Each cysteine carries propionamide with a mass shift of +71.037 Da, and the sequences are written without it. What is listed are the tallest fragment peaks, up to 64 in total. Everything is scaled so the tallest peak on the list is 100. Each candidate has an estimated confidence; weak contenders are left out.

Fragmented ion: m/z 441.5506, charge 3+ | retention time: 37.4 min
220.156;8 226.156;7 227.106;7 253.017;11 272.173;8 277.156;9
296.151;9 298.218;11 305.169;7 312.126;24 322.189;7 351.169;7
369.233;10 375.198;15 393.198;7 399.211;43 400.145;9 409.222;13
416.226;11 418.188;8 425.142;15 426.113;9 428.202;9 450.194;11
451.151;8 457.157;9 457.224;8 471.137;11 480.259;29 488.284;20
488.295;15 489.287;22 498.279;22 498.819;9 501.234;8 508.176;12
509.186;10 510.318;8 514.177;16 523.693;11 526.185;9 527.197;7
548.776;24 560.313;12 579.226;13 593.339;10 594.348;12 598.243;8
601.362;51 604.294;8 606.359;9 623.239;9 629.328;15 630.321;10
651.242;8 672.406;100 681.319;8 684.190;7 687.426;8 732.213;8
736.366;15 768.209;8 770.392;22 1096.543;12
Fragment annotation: 375.198 -> y3 +AER; 488.284 -> y4 +L; 601.362 -> y5 +L; 672.406 -> y6 +A; 1096.543 -> y10; 548.776 -> y10^2; 227.106 -> b2 +PE; 457.157 -> b4 +DD; 514.177 -> b5 +G; 651.242 -> b6 +H; 418.188 -> b8^2 +AL; 604.294 -> y11-18^2; 501.234 -> b10-18^2; 322.189 -> int. HAL; 425.142 -> int. DDGH
Rank 1: PEDDGHALLAER
Confidence: 99%
Chemical formula: C55H87N17O21 | Mass error: +2.8 ppm | Share of listed intensity explained: 35% | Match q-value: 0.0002 | Protein match: A-kinase anchor protein 12 (AKAP12, Q02952) | Organism: Homo sapiens | Neutral mass: 1321.630 Da | Specificity: one end was not made by the enzyme | Order not shown by the fragments: P1-E2, A10-R12

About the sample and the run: The sample derives from Homo sapiens. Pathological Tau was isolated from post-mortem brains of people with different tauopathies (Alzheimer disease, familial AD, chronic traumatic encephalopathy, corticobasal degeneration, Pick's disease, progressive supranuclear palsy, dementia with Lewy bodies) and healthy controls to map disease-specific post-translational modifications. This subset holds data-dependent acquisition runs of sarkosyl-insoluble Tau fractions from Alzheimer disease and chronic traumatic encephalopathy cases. Conditions of this sample: material: cerebral cortex; clinical group: Alzheimer disease; extract: sarkosyl-insoluble fraction. The protein sample was treated with trypsin for digestion. The instrument in this experiment was timsTOF Pro.